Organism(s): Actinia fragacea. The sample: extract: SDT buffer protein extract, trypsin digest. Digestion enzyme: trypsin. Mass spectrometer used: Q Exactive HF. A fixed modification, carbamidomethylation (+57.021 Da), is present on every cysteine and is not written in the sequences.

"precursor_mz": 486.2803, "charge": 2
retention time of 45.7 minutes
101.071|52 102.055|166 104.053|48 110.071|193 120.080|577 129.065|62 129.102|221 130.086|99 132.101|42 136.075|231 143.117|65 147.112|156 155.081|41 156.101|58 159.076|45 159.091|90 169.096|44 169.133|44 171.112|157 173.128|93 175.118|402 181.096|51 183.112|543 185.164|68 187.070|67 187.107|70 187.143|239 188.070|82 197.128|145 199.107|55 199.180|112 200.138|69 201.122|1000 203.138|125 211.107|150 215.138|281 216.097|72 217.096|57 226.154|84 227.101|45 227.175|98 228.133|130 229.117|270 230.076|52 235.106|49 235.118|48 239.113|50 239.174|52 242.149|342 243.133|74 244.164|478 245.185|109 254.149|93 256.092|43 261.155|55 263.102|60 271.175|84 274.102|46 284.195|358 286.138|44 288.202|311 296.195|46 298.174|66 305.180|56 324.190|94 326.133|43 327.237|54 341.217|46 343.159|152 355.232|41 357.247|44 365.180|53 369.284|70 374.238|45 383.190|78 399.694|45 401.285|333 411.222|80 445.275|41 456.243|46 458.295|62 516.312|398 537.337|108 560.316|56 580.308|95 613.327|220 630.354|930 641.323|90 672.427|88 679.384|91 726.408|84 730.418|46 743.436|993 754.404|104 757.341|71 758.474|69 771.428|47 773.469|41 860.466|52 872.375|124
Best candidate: EVLNDILR 0.99
Mass error: +1.3 ppm | From protein: RNA-binding protein RO60 (LOC116296927, A0A6P8HZQ9) | Measured neutral mass: 970.546 Da | Peptide ends: one end was not made by the enzyme | Order not fixed by the main ion series: E1-V2
Explained peaks:
201.122: a2
743.436: y6
630.354: y5
175.118: y1
516.312: y4
401.285: y3
288.202: y2
229.117: b2
613.327: y5-NH3
102.055: a1
343.159: int(LND)
211.107: b2-H2O
324.190: b3-H2O
726.408: y6-NH3
271.175: y2-NH3
456.243: b4